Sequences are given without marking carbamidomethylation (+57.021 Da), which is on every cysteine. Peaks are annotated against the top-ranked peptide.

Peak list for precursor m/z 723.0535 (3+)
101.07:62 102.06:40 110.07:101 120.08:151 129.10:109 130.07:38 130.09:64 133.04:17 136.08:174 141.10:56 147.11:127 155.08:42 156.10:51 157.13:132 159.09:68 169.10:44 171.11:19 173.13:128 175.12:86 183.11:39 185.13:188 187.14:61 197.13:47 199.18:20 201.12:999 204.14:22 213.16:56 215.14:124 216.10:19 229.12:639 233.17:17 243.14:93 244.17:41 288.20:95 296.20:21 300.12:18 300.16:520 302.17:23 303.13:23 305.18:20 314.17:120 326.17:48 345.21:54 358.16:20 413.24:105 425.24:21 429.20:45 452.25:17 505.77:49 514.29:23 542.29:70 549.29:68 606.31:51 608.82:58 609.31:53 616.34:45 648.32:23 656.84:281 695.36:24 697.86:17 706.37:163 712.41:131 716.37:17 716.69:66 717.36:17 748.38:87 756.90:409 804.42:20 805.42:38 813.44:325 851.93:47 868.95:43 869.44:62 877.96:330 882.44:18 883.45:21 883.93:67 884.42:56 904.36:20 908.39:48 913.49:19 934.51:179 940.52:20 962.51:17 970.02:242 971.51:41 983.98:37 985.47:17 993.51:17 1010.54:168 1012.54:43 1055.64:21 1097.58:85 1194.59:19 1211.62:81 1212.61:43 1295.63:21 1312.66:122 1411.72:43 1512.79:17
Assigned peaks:
y1 147.11
y3 345.21
y6 712.41
y8 913.49
y9 1010.54
y9^2 505.77
y10 1097.58
y10^2 549.29
y11 1211.62
y11^2 606.31
y12 1312.66
y12^2 656.84
y13 1411.72
y13^2 706.37
y14 1512.79
y14^2 756.90
y15^2 813.44
y16^2 877.96
y17^2 934.51
y18^2 970.02
b2 229.12
b3 300.16
b4 413.24
b5 542.29
y1-18 129.10
y1-17 130.09
y9-17 993.51
y11-17 1194.59
y12-17 1295.63
y12-17^2 648.32
y13-17^2 697.86
y14-17^2 748.38
y15-18^2 804.42
y16-18^2 868.95
y16-17^2 869.44
a2 201.12
a5 514.29
parent-17^3 717.36
internal IA-28 157.13
internal IA 185.13
internal IT-28 187.14
internal IT-18 197.13
internal IT 215.14
internal TN 216.10
internal LE 243.14
internal TNS 303.13
internal ALE 314.17
imm. E 102.06
Proposed sequence: DIALEITVTNSPSNPRNPTK, confident, 99%
Mods: none
Elemental formula: C92H155N27O33
Precursor mass error: +4.9 ppm
Matched intensity: 74%
Cleavages seen: 14 of 19
Protein: Integrin alpha-6 (ITGA6, P23229)
Residues: 710-729
Species: Homo sapiens

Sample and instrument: Material from Homo sapiens was analysed. Experimental condition: material: cell line; clinical group: cervical cancer; strain: ME180. Enzymatic digestion was performed using trypsin. Peptides were fragmented with HCD.